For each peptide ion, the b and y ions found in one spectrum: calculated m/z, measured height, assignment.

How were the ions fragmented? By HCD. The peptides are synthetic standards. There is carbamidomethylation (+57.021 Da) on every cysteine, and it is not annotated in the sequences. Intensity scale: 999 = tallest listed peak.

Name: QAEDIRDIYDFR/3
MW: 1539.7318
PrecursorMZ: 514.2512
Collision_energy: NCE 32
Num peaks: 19
175.119 72 y1+
200.103 17 b2+
300.642 20 y4++
322.187 999 y2+
329.146 7 b3+
357.182 6 b6++
437.214 110 y3+
444.173 4 b4+
492.749 75 y7++
549.291 546 y8++
552.770 4 b9++
600.278 152 y4+
606.804 146 y9++
671.325 144 y10++
706.844 82 y11++
713.358 51 b6+
713.362 51 y5+
828.385 37 b7+
828.389 37 y6+

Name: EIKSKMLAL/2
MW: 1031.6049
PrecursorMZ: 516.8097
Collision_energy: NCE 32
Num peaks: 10
132.102 999 y1+
203.139 774 y2+
243.134 109 b2+
395.746 353 y7++
451.262 247 b8++
452.288 204 y8++
662.391 589 y6+
717.396 158 b6+
790.486 793 y7+
901.518 169 b8+

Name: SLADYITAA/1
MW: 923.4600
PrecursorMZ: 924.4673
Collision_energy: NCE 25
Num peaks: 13
161.092 11 y2+
201.123 80 b2+
262.140 67 y3+
272.160 53 b3+
375.224 80 y4+
387.187 347 b4+
538.287 56 y5+
550.251 999 b5+
653.314 17 y6+
663.335 775 b6+
724.351 18 y7+
764.383 433 b7+
835.420 328 b8+

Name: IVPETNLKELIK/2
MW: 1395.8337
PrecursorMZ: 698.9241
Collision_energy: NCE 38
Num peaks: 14
147.113 999 y1+
213.160 315 b2+
260.197 327 y2+
373.281 76 y3+
479.800 150 y8++
502.324 311 y4+
544.322 61 y9++
592.848 762 y10++
630.419 347 y5+
743.503 209 y6+
857.545 257 y7+
958.593 735 y8+
1087.636 339 y9+
1184.688 462 y10+

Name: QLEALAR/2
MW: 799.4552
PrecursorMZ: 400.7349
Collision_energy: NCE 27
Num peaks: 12
175.119 178 y1+
215.642 3 y4++
242.150 51 b2+
246.156 406 y2+
280.164 3 y5++
336.706 7 y6++
359.240 342 y3+
371.193 19 b3+
430.277 655 y4+
559.320 999 y5+
626.351 3 b6+
672.404 114 y6+

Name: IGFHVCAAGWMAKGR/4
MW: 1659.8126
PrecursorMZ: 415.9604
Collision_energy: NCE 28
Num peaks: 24
171.113 71 b2+
175.119 89 y1+
216.140 59 y4++
232.140 86 y2+
281.660 92 y5++
360.235 134 y3+
374.700 50 y6++
403.211 124 y7++
431.272 450 y4+
438.729 65 y8++
448.553 462 y12+++
455.240 27 b4+
474.248 69 y9++
497.576 81 y13+++
516.583 999 y14+++
554.263 272 y10++
562.313 351 y5+
603.797 278 y11++
672.327 119 y12++
748.392 54 y6+
805.414 145 y7+
876.451 46 y8+
947.488 54 y9+
1107.519 14 y10+

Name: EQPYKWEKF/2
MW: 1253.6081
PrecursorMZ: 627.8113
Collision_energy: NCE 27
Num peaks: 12
166.086 67 y1+
258.108 356 b2+
294.181 81 y2+
423.224 16 y3+
499.261 417 y7++
545.272 59 b8++
563.290 23 y8++
609.303 83 y4+
737.398 85 y5+
900.461 59 y6+
961.441 54 b7+
997.514 999 y7+

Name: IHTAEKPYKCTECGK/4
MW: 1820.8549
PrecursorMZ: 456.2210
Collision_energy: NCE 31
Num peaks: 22
147.113 362 y1+
204.134 508 y2+
251.150 866 b2+
352.198 211 b3+
364.165 639 y3+
381.504 408 y9+++
389.216 115 b7++
423.235 150 b4+
441.694 113 y7++
493.208 245 y4+
523.226 339 y8++
524.578 189 y13+++
552.278 162 b5+
570.264 362 y14+++
571.752 999 y9++
594.255 376 y5+
635.800 147 y10++
700.321 162 y11++
735.839 134 y12++
754.286 525 y6+
786.363 150 y13++
882.381 268 y7+

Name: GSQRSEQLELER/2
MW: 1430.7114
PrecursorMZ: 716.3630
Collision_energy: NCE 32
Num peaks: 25
145.061 43 b2+
175.119 999 y1+
273.119 10 b3+
304.162 116 y2+
387.180 41 b7++
417.246 500 y3+
429.220 179 b4+
443.723 58 b8++
508.244 80 b9++
516.253 34 b5+
546.288 164 y4+
564.786 30 b10++
580.307 64 y9++
644.336 81 y10++
645.295 239 b6+
659.372 201 y5+
687.852 31 y11++
773.354 166 b7+
787.431 332 y6+
886.438 188 b8+
916.473 167 y7+
1003.505 529 y8+
1015.480 589 b9+
1128.564 152 b10+
1257.607 460 b11+

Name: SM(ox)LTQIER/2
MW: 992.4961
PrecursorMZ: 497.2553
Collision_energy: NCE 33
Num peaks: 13
175.119 186 y1+
235.075 724 b2+
304.162 111 y2+
323.680 10 y5++
348.159 117 b3+
417.246 126 y3+
449.206 39 b4+
453.739 39 y7++
545.304 242 y4+
646.352 702 y5+
690.349 9 b6+
759.436 999 y6+
906.471 13 y7+

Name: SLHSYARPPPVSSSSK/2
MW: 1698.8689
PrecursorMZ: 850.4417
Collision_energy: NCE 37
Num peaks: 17
147.113 518 y1+
234.145 592 y2+
321.177 437 y3+
338.182 874 b3+
408.209 261 y4+
425.214 312 b4+
495.241 503 y5+
505.264 220 b9++
659.315 219 b6+
750.384 722 y14++
788.415 478 y8+
815.416 919 b7+
885.468 895 y9+
1041.569 310 y10+
1112.606 419 y11+
1275.669 464 y12+
1362.701 999 y13+

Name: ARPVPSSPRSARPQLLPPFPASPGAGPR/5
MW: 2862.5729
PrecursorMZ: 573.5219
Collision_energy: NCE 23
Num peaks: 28
175.119 5 y1+
261.163 5 b5++
272.172 3 y2+
277.656 360 y6++
321.172 106 y7++
329.193 16 y3+
396.722 19 b8++
400.230 17 y4+
405.217 296 y9++
424.267 13 b4+
457.252 70 y5+
496.611 6 b14+++
534.306 63 b15+++
554.305 294 y6+
572.001 433 b16+++
604.352 27 b17+++
632.346 3 y13++
636.702 5 b18+++
641.337 137 y7+
680.384 11 b13++
685.725 999 b19+++
712.374 62 y8+
741.755 114 b21+++
752.750 5 y22+++
770.766 170 b22+++
781.761 9 y23+++
809.426 90 y9+
814.112 10 y24+++

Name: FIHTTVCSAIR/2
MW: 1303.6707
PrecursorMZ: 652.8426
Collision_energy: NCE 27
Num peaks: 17
175.119 52 y1+
261.160 29 b2+
288.203 12 y2+
359.240 19 y3+
398.219 237 b3+
446.272 22 y4+
454.237 15 y8++
499.266 55 b4+
522.766 999 y9++
579.308 41 y10++
600.314 23 b5+
606.303 73 y5+
699.382 28 b6+
705.371 93 y6+
806.419 220 y7+
907.467 428 y8+
1044.526 152 y9+

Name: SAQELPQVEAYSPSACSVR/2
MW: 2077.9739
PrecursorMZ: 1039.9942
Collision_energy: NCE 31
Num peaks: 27
159.076 60 b2+
175.119 52 y1+
274.187 17 y2+
287.135 173 b3+
361.219 34 y3+
416.178 447 b4+
521.250 28 y4+
529.262 128 b5+
592.287 18 y5+
626.314 16 b6+
679.319 16 y6+
754.373 16 b7+
775.867 116 y14++
776.372 405 y7+
832.409 25 y15++
853.441 29 b8+
863.404 290 y8+
982.484 13 b9+
1026.467 207 y9+
1053.521 10 b10+
1097.504 235 y10+
1226.547 340 y11+
1325.615 147 y12+
1453.674 52 y13+
1550.727 999 y14+
1663.811 35 y15+
1792.853 11 y16+